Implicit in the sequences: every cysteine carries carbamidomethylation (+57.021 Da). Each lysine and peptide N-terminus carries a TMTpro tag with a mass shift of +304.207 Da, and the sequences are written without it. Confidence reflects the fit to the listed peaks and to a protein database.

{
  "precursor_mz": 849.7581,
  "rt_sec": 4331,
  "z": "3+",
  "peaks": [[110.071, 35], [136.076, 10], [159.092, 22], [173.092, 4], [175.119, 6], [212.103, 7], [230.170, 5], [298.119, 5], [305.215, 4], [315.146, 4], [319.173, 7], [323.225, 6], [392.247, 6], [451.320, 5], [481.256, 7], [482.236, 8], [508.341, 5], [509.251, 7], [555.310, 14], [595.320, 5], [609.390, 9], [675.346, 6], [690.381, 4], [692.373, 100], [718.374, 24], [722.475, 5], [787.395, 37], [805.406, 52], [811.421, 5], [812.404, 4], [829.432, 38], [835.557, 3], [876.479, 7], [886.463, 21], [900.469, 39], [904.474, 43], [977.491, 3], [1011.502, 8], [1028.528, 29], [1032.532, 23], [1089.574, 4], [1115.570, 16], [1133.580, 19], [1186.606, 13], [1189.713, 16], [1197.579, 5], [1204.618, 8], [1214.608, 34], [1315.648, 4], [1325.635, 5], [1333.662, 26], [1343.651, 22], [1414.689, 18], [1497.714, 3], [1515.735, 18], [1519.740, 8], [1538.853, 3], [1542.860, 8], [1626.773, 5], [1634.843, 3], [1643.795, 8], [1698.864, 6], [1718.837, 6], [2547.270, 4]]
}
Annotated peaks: y1 +R 175.119, y3 +GS 319.173, y4 +Y 482.236, y5 +L 595.320, y6 +P 692.373, y7 +H 829.432, y8 +A 900.469, y9 +Q 1028.528, y10 +W 1214.608, y11 +E 1343.651, y12 +A 1414.689, y13 +T 1515.735, y14 +Q 1643.795, b1 +S 392.247, b2 +Y 555.310, b3 +Y 718.374, b4 +S 805.406, b5 +V 904.474, b6 +Q 1032.532, b7 +T 1133.580, b8 +A 1204.618, b9 +E 1333.662, b10 +W 1519.740, b12 +QA 1718.837, y6-NH3 675.346, y7-H2O 811.421, y7-NH3 812.404, y9-NH3 1011.502, y10-NH3 1197.579, y11-H2O 1325.635, y13-H2O 1497.714, y14-NH3 1626.773, b4-H2O 787.395, b5-H2O 886.463, b7-H2O 1115.570, b8-H2O 1186.606, b9-H2O 1315.648, a3 690.381, a5 876.479, precursor 2547.270, internal-TA 173.092, internal-WQ 315.146, imm(H) 110.071, imm(Y) 136.076, imm(W) 159.092, tag ion 305.215
Likeliest peptide: SYYSVQTAEWQAHPLYGSR (prob. 0.99)
Mods: only the fixed ones
Molecular formula: C110[13C]7H168N28[15N]2O34
Precursor mass error: +0.4 ppm
Matched intensity: 88%
Cleavages seen: 17 of 18
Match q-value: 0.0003
From protein: Pcyox1l protein (Pcyox1l, B5DEI0)
Residues: 413-431
Species: Rattus norvegicus
Residues the ladder does not order: G17-S18

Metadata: The analysed material came from Rattus norvegicus. The sample: material: hippocampus; time: young adult (8 weeks old at start); tmt mix: ethanol gavage and water gavage rats; fraction: 4. The protease here was trypsin. Spectra were acquired on Q Exactive HF.